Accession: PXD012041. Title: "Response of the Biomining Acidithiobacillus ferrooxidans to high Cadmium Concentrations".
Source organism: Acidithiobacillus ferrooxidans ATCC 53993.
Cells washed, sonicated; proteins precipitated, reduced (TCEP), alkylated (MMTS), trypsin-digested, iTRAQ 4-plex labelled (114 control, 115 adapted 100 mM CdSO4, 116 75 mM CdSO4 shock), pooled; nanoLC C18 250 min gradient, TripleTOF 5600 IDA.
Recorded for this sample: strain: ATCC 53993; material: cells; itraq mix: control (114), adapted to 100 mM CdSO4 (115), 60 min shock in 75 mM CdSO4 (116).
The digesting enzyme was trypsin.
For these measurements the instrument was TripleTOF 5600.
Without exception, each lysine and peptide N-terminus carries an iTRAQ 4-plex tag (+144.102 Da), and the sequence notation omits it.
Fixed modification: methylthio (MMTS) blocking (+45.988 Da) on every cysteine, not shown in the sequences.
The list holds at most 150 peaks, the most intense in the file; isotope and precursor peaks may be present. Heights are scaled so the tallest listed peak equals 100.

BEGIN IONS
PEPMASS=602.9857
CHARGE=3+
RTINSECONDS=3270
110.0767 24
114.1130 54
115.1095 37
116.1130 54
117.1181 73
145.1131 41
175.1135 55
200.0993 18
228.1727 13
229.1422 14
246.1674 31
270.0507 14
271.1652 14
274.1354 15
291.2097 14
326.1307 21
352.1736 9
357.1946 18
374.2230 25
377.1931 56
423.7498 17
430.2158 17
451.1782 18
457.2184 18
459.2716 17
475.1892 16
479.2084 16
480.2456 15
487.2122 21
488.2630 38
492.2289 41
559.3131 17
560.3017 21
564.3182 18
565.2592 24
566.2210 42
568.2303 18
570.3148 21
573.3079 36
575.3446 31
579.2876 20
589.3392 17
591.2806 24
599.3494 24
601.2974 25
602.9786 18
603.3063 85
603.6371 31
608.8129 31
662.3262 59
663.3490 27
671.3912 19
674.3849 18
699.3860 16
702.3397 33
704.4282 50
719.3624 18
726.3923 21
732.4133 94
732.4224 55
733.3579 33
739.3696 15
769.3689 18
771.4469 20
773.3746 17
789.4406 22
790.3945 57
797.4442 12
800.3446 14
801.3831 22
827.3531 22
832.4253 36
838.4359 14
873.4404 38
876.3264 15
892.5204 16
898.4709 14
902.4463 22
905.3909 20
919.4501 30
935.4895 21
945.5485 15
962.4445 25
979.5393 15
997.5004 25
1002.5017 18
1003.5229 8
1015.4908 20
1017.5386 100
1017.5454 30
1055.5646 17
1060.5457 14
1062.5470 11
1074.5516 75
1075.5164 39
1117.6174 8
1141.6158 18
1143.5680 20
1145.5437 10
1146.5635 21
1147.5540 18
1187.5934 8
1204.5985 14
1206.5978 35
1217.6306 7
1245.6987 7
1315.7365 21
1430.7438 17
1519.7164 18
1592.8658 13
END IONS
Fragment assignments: 114.1130 -> tag reporter, 115.1095 -> tag reporter, 116.1130 -> tag reporter, 117.1181 -> tag reporter, 377.1931 -> y3+, 475.1892 -> y4-NH3+, 492.2289 -> y4+, 573.3079 -> b9++, 591.2806 -> y5+, 602.9786 -> p+++, 608.8129 -> b10++, 662.3262 -> y6+, 732.4133 -> b4+, 733.3579 -> y7+, 773.3746 -> y8-NH3+, 790.3945 -> y8+, 962.4445 -> y10+, 1017.5454 -> b7+, 1074.5516 -> b8+, 1075.5164 -> y11+, 1430.7438 -> b12+
Interpretation: GEKELGDGAAVDAMR (confidence 90%)
Modifications: only the fixed ones
Mass error: +9.3 ppm
Explained intensity: 31%
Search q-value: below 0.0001
Protein: Fructose-1,6-bisphosphatase (glpX, A0A2W1K1G0)
Location: 29-43
Organism: Acidithiobacillus ferrooxidans
Precursor neutral mass: 1805.935 Da
Stretches of unproven order: G1-E4, G6-D7, A13-R15